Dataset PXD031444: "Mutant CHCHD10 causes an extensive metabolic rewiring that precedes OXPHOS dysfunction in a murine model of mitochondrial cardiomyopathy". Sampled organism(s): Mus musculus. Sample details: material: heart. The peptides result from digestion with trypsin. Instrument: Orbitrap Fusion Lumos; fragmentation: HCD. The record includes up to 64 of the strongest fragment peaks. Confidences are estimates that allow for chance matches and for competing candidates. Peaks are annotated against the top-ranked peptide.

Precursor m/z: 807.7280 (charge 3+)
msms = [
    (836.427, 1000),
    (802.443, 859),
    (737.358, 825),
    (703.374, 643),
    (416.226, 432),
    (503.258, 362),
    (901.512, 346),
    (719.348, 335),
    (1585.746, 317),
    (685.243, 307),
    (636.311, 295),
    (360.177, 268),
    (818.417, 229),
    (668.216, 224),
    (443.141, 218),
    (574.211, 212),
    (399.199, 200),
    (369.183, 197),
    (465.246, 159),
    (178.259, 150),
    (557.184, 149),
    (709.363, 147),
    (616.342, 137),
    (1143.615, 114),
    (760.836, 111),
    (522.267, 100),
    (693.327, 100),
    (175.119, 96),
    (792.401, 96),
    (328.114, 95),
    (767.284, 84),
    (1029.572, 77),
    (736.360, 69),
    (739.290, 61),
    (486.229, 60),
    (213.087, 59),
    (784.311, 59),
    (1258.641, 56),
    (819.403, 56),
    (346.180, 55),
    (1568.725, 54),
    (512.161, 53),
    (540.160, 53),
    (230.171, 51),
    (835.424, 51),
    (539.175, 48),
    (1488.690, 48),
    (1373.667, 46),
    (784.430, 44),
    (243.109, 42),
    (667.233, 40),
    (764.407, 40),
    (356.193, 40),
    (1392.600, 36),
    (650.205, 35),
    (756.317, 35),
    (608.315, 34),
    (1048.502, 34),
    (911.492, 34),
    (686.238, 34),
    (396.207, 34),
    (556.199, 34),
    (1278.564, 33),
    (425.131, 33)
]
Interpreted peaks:
y1+ +R: 175.119
y4+ +PGS: 416.226
y5+ +S: 503.258
y6+ +L: 616.342
y7+ +S: 703.374
y8+ +V: 802.443
y9+ +V: 901.512
y10+ +Q: 1029.572
y11+ +N: 1143.615
y12+ +D: 1258.641
y13+ +D: 1373.667
y14+ +D: 1488.690
y15+ +P: 1585.746
b1+ +(tmtpro)-C(cam): 465.246
b2+ +G: 522.267
b3+ +N: 636.311
b4+ +T: 737.358
b5+ +V: 836.427
b7+ +PD: 1048.502
b9+ +DD: 1278.564
b10+ +N: 1392.600
y4-NH3+: 399.199
y5-NH3+: 486.229
y8-H2O+: 784.430
y15-NH3+: 1568.725
b4-H2O+: 719.348
b5-H2O+: 818.417
b5-NH3+: 819.403
a3+: 608.315
a4+: 709.363
int PD: 213.087
int NQ: 243.109
int PDD: 328.114
int PDDD: 443.141
int PDDDN: 557.184
int PDDDNQ: 685.243
Match: (tmtpro)-C(cam)GNTVPDDDNQVVSLSPGSR
P(correct): 99%
Lower-ranked matches: none in contention
Formula: C92[13C]7H162N28[15N]2O38S
Monoisotopic mass: 2420.1563 Da
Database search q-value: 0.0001
Species: Mus musculus
Neutral mass: 2420.162 Da
Stretches of unproven order: P17-S19